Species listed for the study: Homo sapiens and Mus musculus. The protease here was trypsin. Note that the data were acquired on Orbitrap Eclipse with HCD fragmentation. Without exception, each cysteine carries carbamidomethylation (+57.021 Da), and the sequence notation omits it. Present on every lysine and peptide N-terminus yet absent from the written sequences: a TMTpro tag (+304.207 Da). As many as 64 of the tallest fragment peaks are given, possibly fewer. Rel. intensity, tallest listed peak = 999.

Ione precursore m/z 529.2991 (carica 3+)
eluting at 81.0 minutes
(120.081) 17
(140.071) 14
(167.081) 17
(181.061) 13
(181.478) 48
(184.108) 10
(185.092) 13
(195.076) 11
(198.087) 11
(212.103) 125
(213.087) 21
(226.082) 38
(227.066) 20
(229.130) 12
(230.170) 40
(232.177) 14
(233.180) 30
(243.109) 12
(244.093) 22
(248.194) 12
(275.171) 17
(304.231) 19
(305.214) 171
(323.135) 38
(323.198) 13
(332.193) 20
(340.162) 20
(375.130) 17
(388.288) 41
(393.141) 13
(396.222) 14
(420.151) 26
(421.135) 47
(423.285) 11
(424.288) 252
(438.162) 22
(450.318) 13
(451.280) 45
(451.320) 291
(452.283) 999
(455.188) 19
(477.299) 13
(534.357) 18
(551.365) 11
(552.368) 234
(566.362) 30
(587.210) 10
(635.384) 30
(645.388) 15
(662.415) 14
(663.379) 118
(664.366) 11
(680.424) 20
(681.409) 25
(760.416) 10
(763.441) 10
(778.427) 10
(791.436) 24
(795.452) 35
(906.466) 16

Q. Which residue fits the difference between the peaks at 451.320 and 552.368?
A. A residue mass of 101.048, that of threonine (T), matches the observed gap of 101.048.

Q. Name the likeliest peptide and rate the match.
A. NCVLDQTK [0.95]

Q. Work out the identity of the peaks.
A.
451.32: y1
552.37: y2
305.21: intact tag
795.45: y4
791.44: b4
680.42: y3
534.36: y2-18
906.47: b5
662.42: y3-18
778.43: y4-17
763.44: a4

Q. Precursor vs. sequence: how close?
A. Calculated m/z: 529.3003; error: -2.3 ppm.